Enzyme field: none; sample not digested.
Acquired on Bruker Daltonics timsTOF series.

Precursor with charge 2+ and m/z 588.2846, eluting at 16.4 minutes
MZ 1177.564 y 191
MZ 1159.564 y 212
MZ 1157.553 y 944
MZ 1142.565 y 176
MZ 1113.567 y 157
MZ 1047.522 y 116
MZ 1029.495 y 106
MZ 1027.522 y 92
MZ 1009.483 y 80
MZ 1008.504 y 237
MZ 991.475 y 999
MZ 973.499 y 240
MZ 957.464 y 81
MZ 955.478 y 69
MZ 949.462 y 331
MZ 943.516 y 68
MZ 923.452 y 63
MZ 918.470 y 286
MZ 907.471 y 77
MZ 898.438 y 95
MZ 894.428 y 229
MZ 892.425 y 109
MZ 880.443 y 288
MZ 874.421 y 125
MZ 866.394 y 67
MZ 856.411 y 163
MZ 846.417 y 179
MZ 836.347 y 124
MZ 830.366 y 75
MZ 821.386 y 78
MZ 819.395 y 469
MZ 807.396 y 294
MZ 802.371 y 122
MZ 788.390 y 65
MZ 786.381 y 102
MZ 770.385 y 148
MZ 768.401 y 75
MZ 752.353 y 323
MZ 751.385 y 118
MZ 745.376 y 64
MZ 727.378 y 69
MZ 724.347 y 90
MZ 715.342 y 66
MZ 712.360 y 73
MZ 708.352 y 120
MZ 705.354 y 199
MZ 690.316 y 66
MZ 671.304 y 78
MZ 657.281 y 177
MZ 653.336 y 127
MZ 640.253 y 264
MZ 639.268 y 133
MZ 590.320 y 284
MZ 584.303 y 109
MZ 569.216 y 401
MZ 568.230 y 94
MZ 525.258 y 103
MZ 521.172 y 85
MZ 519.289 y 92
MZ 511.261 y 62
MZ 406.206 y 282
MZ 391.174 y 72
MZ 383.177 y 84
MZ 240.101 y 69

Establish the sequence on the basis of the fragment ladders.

The precursor's neutral mass is 1174.555 Da, given m/z 588.2846 and charge 2+.

The y series is read from the C-terminus and starts from water plus a proton (19.018):
y 406.206: +387.188 = a stretch that the mass alone does not identify
y 519.289: +113.083 = L/I
y 590.320: +71.031 = A
y 705.354: +115.034 = D
y 819.395: +114.041 = N
y 918.470: +99.075 = V
y 1047.522: +129.052 = E
Remainder from the last y ion to MH+: 128.04 = Q

From a start of one proton (1.007), the b ions read from the N-terminal end:
b 657.281: +656.274 = a stretch that the mass alone does not identify
b 770.385: +113.104 = L/I
Whole peptide (MH+, less water) minus the last b ion: 387.17 = a stretch that the mass alone does not identify

Combined: QEVNDAL[387.188]. These steps give only the mass of each gap. L is written for L/I.

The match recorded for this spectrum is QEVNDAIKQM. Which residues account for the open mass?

Gap 387.188 -> KQM (387.194)
The whole peptide comes to 1174.565 Da, against 1174.555 measured.

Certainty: 99%
Explained peaks:
406.206 y3 +KQM
519.289 y4 +I
590.320 y5 +A
705.354 y6 +D
819.395 y7 +N
918.470 y8 +V
1047.522 y9 +E
657.281 b6
770.385 b7 +I
898.438 b8 +K
802.371 y7-NH3
1029.495 y9-H2O
240.101 b2-H2O
568.230 b5-H2O
569.216 b5-NH3
639.268 b6-H2O
640.253 b6-NH3
752.353 b7-H2O
880.443 b8-H2O
1008.504 b9-H2O
1009.483 b9-NH3